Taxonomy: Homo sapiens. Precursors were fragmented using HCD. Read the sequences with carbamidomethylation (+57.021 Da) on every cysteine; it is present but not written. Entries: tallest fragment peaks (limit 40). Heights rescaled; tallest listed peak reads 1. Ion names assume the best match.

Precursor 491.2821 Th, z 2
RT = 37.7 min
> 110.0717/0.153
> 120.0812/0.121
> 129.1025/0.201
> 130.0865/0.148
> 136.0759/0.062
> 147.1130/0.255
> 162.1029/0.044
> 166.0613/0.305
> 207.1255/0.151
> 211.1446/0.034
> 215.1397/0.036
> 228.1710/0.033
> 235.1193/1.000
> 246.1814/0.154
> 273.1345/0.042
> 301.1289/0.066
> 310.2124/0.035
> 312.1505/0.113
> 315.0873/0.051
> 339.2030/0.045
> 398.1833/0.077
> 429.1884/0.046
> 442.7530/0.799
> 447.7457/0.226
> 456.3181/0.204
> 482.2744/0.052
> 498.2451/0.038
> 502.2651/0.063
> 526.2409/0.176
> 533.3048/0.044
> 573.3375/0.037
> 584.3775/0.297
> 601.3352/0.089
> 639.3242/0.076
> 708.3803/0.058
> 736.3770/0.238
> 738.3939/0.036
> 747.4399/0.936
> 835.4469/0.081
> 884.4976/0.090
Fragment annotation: {"y1": 147.1130, "y2": 246.1814, "y4": 456.3181, "y6": 584.3775, "y7": 747.4399, "y8": 884.4976, "y8++": 442.7530, "b2": 235.1193, "b3": 398.1833, "b5": 526.2409, "b6++": 312.1505, "b7": 736.3770, "b8": 835.4469, "y1-H2O": 129.1025, "y1-NH3": 130.0865, "y2-H2O": 228.1710, "a2": 207.1255, "a5": 498.2451, "a7": 708.3803, "precursor-H2O++": 482.2744, "internal-PL": 211.1446, "internal-HY-CO": 273.1345, "internal-HY": 301.1289, "internal-PLV": 310.2124, "internal-GAPL": 339.2030, "internal-HYGA": 429.1884, "imm(H)": 110.0717, "imm(Y)": 136.0759}
Candidates, best first:
1) PHYGAPLVK - confident
Molecular formula: C47H72N12O11 | Monoisotopic mass: 980.5444 Da | Precursor error: +5.4 ppm | Bond coverage: 7 of 8 | Source protein: Apoptosis-inducing factor 3 (AIFM3, Q96NN9) | Protein's organism: Homo sapiens